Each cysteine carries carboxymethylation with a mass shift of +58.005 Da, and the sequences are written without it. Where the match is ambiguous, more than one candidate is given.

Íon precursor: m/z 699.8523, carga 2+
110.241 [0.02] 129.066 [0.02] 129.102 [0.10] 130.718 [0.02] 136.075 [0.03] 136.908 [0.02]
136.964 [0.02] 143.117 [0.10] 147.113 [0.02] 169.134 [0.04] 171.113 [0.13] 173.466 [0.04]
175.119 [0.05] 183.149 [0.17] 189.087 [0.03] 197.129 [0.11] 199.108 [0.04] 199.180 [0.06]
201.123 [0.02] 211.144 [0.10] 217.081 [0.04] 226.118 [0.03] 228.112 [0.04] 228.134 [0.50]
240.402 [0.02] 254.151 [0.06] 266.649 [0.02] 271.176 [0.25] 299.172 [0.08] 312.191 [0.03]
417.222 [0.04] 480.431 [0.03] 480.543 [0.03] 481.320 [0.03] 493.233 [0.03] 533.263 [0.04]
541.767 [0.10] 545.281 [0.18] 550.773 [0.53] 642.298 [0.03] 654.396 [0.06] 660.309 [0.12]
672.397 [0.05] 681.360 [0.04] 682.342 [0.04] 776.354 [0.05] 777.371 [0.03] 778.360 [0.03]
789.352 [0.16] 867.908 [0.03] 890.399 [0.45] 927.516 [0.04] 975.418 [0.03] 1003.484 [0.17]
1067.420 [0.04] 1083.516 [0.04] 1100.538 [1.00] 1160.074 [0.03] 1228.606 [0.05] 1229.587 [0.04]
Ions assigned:
- 129.066: internal GA
- 143.117: a2
- 171.113: b2
- 175.119: y1
- 183.149: internal PL-CO
- 211.144: internal PL
- 226.118: internal GAP
- 228.134: b3
- 271.176: a4
- 299.172: b4
- 312.191: internal PLT
- 417.222: y3
- 541.767: y9-H2O++
- 545.281: y4
- 550.773: y9++
- 642.298: y5-H2O
- 660.309: y5
- 789.352: y6
- 890.399: y7
- 1003.484: y8
- 1083.516: y9-NH3
- 1100.538: y9
- 1228.606: y11
Sequence: GLGAPLTEDQQNR
Confidence: 0.99
Competing matches: nothing close
Chemical formula: C57H95N19O22
Explained intensity: 76%
Bonds covered: 10 of 12
Observed mass: 1397.690 Da

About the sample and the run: Sample species: Homo sapiens. Sample details: material: immortalized podocytes, streptavidin pulldown; treatment: BioID bait Cdc42; genotype: wild type. The proteins had been digested by trypsin. The data come from Orbitrap Fusion.